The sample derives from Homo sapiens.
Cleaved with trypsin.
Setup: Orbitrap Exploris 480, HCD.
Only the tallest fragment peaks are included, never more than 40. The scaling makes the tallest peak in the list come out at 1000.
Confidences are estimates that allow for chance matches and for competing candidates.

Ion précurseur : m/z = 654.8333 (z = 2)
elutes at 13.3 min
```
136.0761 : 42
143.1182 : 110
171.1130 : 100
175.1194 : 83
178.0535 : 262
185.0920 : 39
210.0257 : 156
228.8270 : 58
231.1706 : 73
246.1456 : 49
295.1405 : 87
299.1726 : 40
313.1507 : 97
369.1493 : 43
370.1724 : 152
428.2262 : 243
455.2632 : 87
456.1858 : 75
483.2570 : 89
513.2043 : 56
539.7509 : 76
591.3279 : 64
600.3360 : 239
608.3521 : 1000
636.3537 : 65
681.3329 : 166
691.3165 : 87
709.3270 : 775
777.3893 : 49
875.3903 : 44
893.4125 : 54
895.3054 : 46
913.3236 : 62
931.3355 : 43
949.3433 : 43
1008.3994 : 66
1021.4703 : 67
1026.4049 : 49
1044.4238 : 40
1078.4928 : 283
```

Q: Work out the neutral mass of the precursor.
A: 1307.652 Da, from (m/z − 1.00728) × 2.

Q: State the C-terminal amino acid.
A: Valine, V.

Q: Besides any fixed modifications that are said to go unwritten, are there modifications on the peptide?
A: Negative.

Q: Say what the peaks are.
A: y2+ at 231.1706; y6+ at 600.3360; b4+ at 369.1493; b5+ at 456.1858; b6+ at 513.2043; b8+ at 709.3270; b10+ at 893.4125; b11+ at 1021.4703; b12+ at 1078.4928; b12++ at 539.7509; b8-H2O+ at 691.3165; a8+ at 681.3329; internal PSQ-H2O at 295.1405; internal QGL at 299.1726; internal PSQ at 313.1507; internal PSQG at 370.1724; internal PSQGL at 483.2570

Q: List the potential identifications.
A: SGSHSGPVPSQGLV - firm, 99%

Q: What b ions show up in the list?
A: b4, b5, b6, b8, b10, b11 and b12.

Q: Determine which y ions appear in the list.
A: y2 and y6.

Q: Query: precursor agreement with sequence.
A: Theoretical m/z = 654.8308, thus error = +3.9 ppm.